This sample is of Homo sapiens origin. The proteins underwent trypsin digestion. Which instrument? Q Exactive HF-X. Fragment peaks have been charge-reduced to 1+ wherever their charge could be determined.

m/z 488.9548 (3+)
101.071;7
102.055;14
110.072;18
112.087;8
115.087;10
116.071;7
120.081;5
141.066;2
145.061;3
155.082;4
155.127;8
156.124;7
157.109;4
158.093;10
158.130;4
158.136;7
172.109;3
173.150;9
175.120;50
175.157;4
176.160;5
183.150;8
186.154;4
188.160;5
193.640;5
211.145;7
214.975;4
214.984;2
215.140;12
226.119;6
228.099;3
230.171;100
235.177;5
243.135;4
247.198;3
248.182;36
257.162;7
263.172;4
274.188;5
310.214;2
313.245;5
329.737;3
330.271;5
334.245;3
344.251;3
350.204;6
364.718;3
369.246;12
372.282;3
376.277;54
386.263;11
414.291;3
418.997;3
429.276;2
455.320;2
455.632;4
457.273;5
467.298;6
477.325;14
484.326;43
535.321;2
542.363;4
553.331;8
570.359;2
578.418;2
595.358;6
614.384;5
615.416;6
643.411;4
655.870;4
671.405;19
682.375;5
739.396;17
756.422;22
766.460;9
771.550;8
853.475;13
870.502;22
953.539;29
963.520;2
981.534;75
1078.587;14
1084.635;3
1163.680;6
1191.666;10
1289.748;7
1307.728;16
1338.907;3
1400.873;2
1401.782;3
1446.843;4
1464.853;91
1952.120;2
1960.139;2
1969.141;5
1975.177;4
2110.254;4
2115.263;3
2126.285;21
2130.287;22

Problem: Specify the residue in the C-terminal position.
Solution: Arginine [R].

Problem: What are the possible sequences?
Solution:
- [TMT6plex]-RPSEGPQPLVR | very strong

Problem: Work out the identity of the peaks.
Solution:
- 175.120: y(1) +R
- 274.188: y(2) +V
- 484.326: y(4) +PL
- 766.460: y(7) +GPQ
- 193.640: b(1) 2+ +[TMT6plex]-R
- 570.359: b(3) +PS
- 350.204: b(4) 2+ +E
- 756.422: b(5) +G
- 853.475: b(6) +P
- 981.534: b(7) +Q
- 1078.587: b(8) +P
- 1191.666: b(9) +L
- 157.109: y(1)-H2O
- 158.093: y(1)-NH3
- 257.162: y(2)-NH3
- 467.298: y(4)-NH3
- 595.358: y(5)-NH3
- 553.331: b(3)-NH3
- 682.375: b(4)-NH3
- 739.396: b(5)-NH3
- 963.520: b(7)-H2O
- 542.363: a(3)
- 953.539: a(7)
- 1163.680: a(9)
- 1464.853: prec
- 310.214: int PLV
- 101.071: immonium Q
- 102.055: immonium E
- 112.087: immonium R-NH3
- 230.171: intact tag

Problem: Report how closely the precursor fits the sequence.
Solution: The deviation from the calculated m/z of 488.9543 is +1.0 ppm.